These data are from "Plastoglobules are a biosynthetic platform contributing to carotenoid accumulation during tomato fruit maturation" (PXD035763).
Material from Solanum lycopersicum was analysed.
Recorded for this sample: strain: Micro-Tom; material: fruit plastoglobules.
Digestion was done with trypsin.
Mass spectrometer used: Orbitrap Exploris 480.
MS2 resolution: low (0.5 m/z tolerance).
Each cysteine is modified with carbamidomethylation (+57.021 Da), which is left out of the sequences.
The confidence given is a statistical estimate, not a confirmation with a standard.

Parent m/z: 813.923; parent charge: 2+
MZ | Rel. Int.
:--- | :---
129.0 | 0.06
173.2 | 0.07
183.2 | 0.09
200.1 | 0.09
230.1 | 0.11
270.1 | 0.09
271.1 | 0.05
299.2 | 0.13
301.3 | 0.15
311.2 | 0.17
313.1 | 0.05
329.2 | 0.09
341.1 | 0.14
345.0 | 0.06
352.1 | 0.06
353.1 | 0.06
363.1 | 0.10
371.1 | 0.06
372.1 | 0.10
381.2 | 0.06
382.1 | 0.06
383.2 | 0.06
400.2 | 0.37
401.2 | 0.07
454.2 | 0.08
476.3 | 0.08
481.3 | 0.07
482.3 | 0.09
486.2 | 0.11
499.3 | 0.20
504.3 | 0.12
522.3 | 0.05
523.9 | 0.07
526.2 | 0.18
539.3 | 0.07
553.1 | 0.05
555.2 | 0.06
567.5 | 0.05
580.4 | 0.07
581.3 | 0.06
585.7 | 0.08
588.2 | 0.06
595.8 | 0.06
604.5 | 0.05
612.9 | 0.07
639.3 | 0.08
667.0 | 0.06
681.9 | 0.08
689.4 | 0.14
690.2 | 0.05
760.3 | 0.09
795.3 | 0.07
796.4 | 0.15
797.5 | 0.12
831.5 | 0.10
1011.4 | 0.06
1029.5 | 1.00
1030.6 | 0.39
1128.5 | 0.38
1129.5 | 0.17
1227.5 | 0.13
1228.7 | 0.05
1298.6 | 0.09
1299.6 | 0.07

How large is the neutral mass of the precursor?
Multiplying (m/z − 1.00728) by 2 gives a neutral mass of 1625.831 Da.

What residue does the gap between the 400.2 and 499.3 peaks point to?
gap=99.1; residue=valine (V); residue mass=99.1

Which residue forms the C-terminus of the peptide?
Lysine, written K.

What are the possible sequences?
{"VTQAVVPTAAYYSEK": "99%"}

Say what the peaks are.
mz,ion
129.0,y1-18
173.2,a2
183.2,b2-18
301.3,a3
311.2,b3-18
329.2,b3
363.1,y3
400.2,b4
401.2,b4 13C
481.3,b5-18
482.3,b5-17
499.3,b5
526.2,y4
580.4,b6-18
689.4,y5
690.2,y5 13C
760.3,y6
796.4,b8
831.5,y7
1011.4,y9-18
1029.5,y9
1030.6,y9 13C
1128.5,y10
1129.5,y10 13C
1227.5,y11
1228.7,y11 13C
1298.6,y12
1299.6,y12 13C

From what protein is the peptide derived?
Uncharacterized protein (LOC101253428, A0A3Q7F878), residues 174 to 188.

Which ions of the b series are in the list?
b3, b4, b5 and b8.

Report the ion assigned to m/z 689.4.
What appears at m/z 689.4 is y5, namely the last 5 residues (YYSEK), charge 1+.